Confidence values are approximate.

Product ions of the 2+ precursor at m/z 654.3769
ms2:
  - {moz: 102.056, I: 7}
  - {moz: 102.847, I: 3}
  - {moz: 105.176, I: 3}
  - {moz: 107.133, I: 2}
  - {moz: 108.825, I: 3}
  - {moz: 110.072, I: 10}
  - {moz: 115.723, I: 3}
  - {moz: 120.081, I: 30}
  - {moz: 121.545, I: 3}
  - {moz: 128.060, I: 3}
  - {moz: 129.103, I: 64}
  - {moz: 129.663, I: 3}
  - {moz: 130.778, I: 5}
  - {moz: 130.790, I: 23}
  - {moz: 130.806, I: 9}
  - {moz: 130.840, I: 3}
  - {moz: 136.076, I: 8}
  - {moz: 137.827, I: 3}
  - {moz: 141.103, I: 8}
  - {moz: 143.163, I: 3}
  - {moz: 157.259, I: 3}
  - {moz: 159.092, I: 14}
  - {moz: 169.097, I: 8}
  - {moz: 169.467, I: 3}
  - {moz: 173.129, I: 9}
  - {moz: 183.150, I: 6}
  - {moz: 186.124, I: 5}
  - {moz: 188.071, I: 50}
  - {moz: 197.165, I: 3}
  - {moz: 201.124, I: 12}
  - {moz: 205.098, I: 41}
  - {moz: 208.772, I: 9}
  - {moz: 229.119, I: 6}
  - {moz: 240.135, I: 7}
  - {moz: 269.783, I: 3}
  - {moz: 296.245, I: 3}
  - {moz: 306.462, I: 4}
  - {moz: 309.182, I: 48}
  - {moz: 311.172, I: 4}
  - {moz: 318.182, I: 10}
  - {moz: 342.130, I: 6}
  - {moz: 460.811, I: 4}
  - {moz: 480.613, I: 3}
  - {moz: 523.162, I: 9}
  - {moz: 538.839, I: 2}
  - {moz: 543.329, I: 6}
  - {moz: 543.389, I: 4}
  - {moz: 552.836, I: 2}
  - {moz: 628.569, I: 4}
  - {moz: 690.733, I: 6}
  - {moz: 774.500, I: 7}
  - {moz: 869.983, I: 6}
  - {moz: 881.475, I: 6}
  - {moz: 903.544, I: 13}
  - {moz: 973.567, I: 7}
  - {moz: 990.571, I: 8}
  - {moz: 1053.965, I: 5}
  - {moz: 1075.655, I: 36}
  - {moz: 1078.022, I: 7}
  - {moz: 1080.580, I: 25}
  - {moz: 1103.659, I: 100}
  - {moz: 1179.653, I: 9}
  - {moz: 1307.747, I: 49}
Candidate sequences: {"KVKRYVESLW": "99%"}
Chemical formula: C62H98N16O15; Monoisotopic mass: 1306.7398 Da; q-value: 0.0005; Neutral mass: 1306.739 Da; Residues the ladder does not order: K3-V6
Peak annotations: 102.056 is E immonium, 136.076 is Y immonium, 159.092 is W immonium, 205.098 is y1, 318.182 is y2, 543.329 is b9-18(2+), 774.500 is b6, 903.544 is b7, 990.571 is b8, 1080.580 is y8, 1103.659 is b9, 1179.653 is y9, 1307.747 is parent

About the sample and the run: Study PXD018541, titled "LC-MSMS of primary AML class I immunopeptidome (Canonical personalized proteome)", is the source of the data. The sample derives from Homo sapiens. Sample details: material: leukemic blasts; clinical group: acute myeloid leukemia; extract: MHC class I peptides. No protease digestion was performed before the peptides were measured. The peptides were measured on Q Exactive HF.